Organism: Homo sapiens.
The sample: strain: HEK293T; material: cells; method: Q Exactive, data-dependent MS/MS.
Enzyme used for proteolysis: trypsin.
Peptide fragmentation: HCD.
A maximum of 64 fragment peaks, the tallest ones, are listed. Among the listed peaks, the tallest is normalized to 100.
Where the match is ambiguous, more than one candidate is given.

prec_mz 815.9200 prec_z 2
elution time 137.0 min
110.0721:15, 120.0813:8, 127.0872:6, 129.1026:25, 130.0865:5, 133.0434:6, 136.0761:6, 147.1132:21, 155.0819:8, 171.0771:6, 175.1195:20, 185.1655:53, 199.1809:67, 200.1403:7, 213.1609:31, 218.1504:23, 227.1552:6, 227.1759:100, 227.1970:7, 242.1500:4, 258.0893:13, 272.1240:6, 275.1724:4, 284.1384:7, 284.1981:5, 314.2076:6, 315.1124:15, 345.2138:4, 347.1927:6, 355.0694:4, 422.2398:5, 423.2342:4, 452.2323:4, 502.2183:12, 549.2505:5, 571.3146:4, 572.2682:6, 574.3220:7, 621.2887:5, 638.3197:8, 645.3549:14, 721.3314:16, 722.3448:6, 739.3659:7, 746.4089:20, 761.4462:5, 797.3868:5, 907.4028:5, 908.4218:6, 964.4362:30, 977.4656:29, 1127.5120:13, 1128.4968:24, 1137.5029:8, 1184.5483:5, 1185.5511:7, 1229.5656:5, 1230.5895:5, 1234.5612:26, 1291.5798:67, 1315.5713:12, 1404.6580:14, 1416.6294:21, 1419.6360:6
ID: ILIGPC[+57.0215]C[+57.0215]ATANLEAK
Confidence in the match: 99%
PTMs: carbamidomethylation on C6 and carbamidomethylation on C7 | Formula: C69H119N19O22S2 | Error: +2.2 ppm | Matched intensity: 54% | Bond coverage: 11 of 14 | Species: Homo sapiens | Measured neutral mass: 1629.825 Da
Annotation:
127.0872  int(GP-CO)
129.1026  y1-H2O
130.0865  y1-NH3
133.0434  C(cam) immonium
147.1132  y1
155.0819  int(GP)
199.1809  a2
200.1403  y2-H2O
218.1504  y2
227.1759  b2
258.0893  int(PC[+57.0215])
284.1981  int(LIG)
315.1124  int(GPC[+57.0215])
347.1927  y3
574.3220  y5
645.3549  y6
746.4089  y7
977.4656  y9
1137.5029  y10
1234.5612  y11
1291.5798  y12
1404.6580  y13